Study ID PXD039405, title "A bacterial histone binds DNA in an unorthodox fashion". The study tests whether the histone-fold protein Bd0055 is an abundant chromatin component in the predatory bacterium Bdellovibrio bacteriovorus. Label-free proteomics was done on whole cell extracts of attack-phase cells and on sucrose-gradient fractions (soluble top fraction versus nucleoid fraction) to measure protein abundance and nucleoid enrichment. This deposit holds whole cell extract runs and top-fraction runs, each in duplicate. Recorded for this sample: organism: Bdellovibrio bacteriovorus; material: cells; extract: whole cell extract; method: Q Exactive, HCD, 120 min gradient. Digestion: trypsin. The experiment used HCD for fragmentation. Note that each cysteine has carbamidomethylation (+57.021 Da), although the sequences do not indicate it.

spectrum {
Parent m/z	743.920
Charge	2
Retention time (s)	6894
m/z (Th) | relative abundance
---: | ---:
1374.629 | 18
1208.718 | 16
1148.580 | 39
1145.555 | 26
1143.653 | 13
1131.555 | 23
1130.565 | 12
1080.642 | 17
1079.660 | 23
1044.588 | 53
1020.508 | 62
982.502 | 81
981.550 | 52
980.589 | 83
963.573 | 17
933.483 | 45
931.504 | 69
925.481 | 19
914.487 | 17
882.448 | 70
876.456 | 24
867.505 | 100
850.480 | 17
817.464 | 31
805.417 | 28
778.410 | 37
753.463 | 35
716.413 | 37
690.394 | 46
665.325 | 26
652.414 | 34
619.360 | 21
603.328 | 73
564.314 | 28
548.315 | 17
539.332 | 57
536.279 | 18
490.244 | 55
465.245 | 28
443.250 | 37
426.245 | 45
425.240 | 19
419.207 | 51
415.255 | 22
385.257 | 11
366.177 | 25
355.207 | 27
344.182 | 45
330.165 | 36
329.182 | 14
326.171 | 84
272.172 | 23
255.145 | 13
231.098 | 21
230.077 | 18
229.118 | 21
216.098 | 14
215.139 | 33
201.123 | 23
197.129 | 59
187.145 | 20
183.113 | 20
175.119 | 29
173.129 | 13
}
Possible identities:
1) LTEVLNTIIAPM(+15.99)R, 0.99
Share of listed intensity explained: 54%
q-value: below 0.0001
Species: Bdellovibrio bacteriovorus
Precursor neutral mass: 1485.825 Da
Order not fixed by the main ion series: L1-T2, P11-M12
Fragment matches:
y1: 175.119
a2: 187.145
b2-H2O: 197.129
b2: 215.139
b3-H2O: 326.171
int. LNT: 329.182
int. TEV: 330.165
b3: 344.182
y3-CH4SO: 355.207
a4: 415.255
y3: 419.207
b4-H2O: 425.240
y4-CH4SO: 426.245
b4: 443.250
y4: 490.244
y5-CH4SO: 539.332
y5: 603.328
y6-CH4SO: 652.414
y6: 716.413
y7-CH4SO: 753.463
y7: 817.464
y8-CH4SO: 867.505
y8: 931.504
y9-CH4SO: 980.589
y9: 1044.588
y10-CH4SO: 1079.660
y10: 1143.653
Probable co-eluting peptide: IDHVVFGNVVQSGADAAYLPR, charge 3, m/z 743.39; its peaks: b2 229.118, y2 272.172, b3 366.177, y3 385.257, b4 465.245, b5 564.314, y5 619.360, y6 690.394, y7 805.417, y8 876.456, b8 882.448, y9 933.483, y10 1020.508